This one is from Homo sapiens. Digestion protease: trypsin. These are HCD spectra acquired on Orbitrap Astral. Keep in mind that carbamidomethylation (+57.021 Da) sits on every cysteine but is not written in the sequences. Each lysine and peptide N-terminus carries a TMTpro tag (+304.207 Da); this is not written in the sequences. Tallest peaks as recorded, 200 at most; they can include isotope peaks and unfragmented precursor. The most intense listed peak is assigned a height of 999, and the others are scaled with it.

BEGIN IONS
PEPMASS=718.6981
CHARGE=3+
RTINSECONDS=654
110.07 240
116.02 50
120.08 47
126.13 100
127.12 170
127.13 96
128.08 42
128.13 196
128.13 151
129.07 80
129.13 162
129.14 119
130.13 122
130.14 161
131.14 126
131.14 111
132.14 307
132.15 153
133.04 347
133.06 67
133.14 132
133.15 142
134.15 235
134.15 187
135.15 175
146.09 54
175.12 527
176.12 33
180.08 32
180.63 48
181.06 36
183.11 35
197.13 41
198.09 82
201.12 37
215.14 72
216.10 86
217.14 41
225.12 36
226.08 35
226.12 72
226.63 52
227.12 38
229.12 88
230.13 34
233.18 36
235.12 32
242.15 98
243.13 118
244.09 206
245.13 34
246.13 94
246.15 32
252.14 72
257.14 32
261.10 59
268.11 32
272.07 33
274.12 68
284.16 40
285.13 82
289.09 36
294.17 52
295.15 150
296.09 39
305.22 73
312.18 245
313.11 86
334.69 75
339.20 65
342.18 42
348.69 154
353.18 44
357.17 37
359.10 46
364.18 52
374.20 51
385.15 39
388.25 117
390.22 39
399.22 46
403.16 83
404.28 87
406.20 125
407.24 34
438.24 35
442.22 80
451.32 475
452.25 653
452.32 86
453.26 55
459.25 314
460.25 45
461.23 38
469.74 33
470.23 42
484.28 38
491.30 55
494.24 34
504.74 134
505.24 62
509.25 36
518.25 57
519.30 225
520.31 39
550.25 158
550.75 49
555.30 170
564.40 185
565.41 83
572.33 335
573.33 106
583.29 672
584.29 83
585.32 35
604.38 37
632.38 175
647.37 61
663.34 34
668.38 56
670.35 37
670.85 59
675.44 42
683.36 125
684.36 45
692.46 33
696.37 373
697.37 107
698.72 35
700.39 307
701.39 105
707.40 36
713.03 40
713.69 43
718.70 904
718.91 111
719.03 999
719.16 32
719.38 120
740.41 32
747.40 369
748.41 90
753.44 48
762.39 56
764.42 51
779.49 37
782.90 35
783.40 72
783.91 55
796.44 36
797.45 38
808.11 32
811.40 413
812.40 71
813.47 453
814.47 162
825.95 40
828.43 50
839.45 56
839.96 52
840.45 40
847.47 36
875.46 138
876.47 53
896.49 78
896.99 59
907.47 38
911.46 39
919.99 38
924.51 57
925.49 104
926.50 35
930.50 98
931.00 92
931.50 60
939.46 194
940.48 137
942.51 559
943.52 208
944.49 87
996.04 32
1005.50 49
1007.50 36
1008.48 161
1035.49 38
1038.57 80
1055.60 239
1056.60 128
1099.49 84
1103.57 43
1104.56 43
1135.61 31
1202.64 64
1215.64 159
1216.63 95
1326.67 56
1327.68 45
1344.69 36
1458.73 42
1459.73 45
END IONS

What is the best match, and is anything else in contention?
M[+15.9949]MLDQCLELQLFHR
Match probability: 0.99

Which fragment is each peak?
719.03 p^3 13C | 718.70 p^3 | 583.29 b2 | 452.25 b1 | 942.51 y7 | 175.12 y1 | 813.47 y6 | 811.40 b4 | 696.37 b3 | 747.40 b4-64 | 133.04 Imm-C(cam) | 572.33 y4 | 459.25 y3 | 700.39 y5 | 132.14 reporter ion | 312.18 y2 | 110.07 Imm-H | 1055.60 y8 | 134.15 reporter ion | 519.30 y8-18^2 | 943.52 y7 13C | 244.09 DQ internal | 128.13 reporter ion | 939.46 b5 | 134.15 reporter ion | 135.15 reporter ion | 632.38 b3-64 | 127.12 reporter ion | 555.30 a2 | 129.13 reporter ion | 814.47 y6 13C | 130.14 reporter ion | 1215.64 y9 | 132.15 reporter ion | 128.13 reporter ion | 295.15 y2-17 | 133.15 reporter ion | 875.46 b5-64 | 133.14 reporter ion | 1056.60 y8 13C | 131.14 reporter ion | 683.36 y5-17 | 130.13 reporter ion | 129.14 reporter ion | 243.13 LE internal | 131.14 reporter ion | 697.37 b3 13C | 573.33 y4 13C | 701.39 y5 13C | 925.49 y7-17 | 126.13 reporter ion | 242.15 LQ internal | 127.13 reporter ion | 1216.63 y9 13C | 246.13 CL-28 internal | 748.41 b4-64 13C | 229.12 LD internal | 216.10 DQ-28 internal | 1099.49 b6 | 403.16 CLE internal | 584.29 b2 13C | 285.13 FH internal | 1038.57 y8-17 | 442.22 y3-17 | 305.22 whole tag | 783.40 a4 | 215.14 LE-28 internal | 812.40 b4 13C | 274.12 CL internal | 261.10 QC-28 internal | 924.51 y7-18 | 1326.67 y10-17 | 668.38 a3 | 453.26 b1 13C | 876.47 b5-64 13C | 294.17 y2-18 | 120.08 Imm-F | 1459.73 y11 13C | 460.25 y3 13C | 1327.68 y10-17 13C | 684.36 y5-17 13C | 1458.73 y11 | 342.18 y5-17^2 | 217.14 ML-28 internal | 713.03 p-17^3 | 911.46 a5 | 385.15 CLE-18 internal | 1035.49 b6-64 | 484.28 LELQ internal | 357.17 LDQ internal | 201.12 LD-28 internal | 225.12 LE-18 internal | 289.09 QC internal | 796.44 y6-17 | 926.50 y7-17 13C | 663.34 y10-18^2 | 230.13 y3^2 | 407.24 y6^2 | 245.13 ML internal | 176.12 y1 13C | 257.14 FH-28 internal

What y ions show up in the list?
y1, y2, y3, y4, y5, y6, y7, y8, y9 and y11.

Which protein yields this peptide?
Spectrin alpha chain, non-erythrocytic 1 (SPTAN1, Q13813), residues 1439 to 1452.